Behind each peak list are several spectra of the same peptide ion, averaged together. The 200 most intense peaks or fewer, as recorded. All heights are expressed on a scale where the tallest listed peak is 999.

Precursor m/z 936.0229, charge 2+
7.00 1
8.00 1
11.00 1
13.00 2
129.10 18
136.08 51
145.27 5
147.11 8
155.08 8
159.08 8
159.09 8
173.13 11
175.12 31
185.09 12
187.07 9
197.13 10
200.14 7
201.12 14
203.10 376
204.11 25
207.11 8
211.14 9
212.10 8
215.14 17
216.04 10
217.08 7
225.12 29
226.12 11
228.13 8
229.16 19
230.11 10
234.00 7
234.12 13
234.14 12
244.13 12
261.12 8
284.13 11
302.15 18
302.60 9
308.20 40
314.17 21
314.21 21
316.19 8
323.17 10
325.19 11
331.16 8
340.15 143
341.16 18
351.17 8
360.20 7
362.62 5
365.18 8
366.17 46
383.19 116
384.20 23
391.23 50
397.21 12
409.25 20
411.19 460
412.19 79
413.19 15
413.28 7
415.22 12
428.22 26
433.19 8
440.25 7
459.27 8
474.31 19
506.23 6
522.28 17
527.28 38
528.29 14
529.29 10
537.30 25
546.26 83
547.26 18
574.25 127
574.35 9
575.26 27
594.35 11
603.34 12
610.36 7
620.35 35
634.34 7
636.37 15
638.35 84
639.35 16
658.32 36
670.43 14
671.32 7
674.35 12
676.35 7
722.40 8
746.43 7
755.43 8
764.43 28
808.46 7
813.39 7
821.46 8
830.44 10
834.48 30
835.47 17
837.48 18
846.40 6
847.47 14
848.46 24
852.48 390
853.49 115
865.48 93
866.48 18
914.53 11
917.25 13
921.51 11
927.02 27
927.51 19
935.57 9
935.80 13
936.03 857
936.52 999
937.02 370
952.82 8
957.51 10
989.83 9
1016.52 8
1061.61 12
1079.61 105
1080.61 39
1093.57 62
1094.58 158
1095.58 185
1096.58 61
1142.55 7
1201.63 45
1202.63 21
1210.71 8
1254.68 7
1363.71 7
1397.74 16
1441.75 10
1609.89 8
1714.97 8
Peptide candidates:
  SILVTRPFPAGEELVSR (confidence 90%)
PTMs: none | Chemical formula: C84H139N23O25 | Monoisotopic mass: 1870.0312 Da | Bond coverage: 9 of 16 | Order not shown by the fragments: S1-I2, T5-R6, P7-F8, P9-E12, L14-V15
Peak identities: 173.13 a2, 175.12 y1, 201.12 b2, 314.21 b3, 413.28 b4, 474.31 y4, 603.34 y5, 670.43 b6, 914.53 b8, 927.02 precursor-H2O^2, 927.51 precursor-NH3^2, 936.03 precursor^2, 936.52 precursor^2 13C, 937.02 precursor^2 13C2, 957.51 y9, 1201.63 y11, 1202.63 y11 13C, 1397.74 b13, 1441.75 y13-NH3, 1609.89 b15

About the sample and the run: Sample species: Escherichia coli. Method used for fragmentation: HCD.